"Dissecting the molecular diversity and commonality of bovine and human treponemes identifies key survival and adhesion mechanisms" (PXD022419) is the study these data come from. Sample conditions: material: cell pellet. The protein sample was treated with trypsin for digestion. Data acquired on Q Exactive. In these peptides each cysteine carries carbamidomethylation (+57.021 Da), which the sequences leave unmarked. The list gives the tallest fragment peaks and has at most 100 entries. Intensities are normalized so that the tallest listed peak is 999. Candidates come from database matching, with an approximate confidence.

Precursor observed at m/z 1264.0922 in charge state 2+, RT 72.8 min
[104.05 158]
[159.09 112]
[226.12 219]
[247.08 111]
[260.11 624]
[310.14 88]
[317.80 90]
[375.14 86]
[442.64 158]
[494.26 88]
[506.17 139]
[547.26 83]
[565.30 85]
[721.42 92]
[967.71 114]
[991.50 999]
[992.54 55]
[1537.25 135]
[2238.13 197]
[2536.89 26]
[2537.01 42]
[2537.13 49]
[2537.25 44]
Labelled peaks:
m/z 494.26: y4
m/z 565.30: y5
m/z 991.50: y9
m/z 260.11: b2
m/z 506.17: b4
m/z 226.12: internal PQ
m/z 247.08: internal MD
m/z 375.14: internal QMD
m/z 104.05: imm(M)
m/z 159.09: imm(W)
Potential peptides:
1) MQMDLANPQSAYWPETVAAFEK, weak, 60%